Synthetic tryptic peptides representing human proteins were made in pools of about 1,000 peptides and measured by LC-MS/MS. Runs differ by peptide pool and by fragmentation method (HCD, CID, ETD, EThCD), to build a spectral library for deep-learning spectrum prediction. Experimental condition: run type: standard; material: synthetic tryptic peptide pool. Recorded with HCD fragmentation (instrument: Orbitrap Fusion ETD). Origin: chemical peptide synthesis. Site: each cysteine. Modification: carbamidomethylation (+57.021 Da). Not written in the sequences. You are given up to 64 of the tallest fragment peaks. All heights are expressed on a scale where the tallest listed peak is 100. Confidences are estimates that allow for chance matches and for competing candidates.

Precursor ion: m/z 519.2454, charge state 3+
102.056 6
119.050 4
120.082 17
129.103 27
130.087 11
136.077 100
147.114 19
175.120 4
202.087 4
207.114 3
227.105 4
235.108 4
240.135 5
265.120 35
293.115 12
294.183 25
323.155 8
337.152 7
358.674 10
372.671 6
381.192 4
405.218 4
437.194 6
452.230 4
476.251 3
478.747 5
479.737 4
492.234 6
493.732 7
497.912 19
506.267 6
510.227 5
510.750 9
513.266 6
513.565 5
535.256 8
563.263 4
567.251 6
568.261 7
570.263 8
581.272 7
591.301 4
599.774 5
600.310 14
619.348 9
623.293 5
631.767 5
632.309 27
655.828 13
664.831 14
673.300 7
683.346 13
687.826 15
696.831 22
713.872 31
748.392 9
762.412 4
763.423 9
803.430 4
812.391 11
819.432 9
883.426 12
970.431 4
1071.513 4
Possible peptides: {"YEKDHAELM[Oxidation]EFK": 0.99}
Formula: C69H102N16O23S
Monoisotopic mass: 1554.7024 Da
Backbone bonds with an ion: 11 of 11
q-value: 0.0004
Residues the ladder does not order: none
Identified fragments: 102.056 is Imm-E | 120.082 is Imm-F | 129.103 is y1-H2O | 130.087 is y1-NH3 | 136.077 is Imm-Y | 147.114 is y1 | 265.120 is a2 | 293.115 is b2 | 294.183 is y2 | 337.152 is b5^2+ | 372.671 is b6^2+ | 381.192 is KDH internal | 405.218 is y3-H2O | 437.194 is b7^2+ | 452.230 is KDHA internal | 478.747 is y8-CH4SO^2+ | 493.732 is b8^2+ | 497.912 is prec-CH4SO^3+ | 506.267 is y4-CH4SO | 510.227 is EKDH internal | 510.750 is y8^2+ | 513.565 is prec-NH3^3+ | 567.251 is b9^2+ | 568.261 is y9^2+ | 570.263 is y4 | 600.310 is y10-CH4SO^2+ | 619.348 is y5-CH4SO | 632.309 is y10^2+ | 664.831 is y11-CH4SO^2+ | 673.300 is b5 | 683.346 is y5 | 687.826 is y11-H2O^2+ | 696.831 is y11^2+ | 748.392 is y6-CH4SO | 812.391 is y6 | 819.432 is y7-CH4SO | 883.426 is y7 | 1071.513 is y9-CH4SO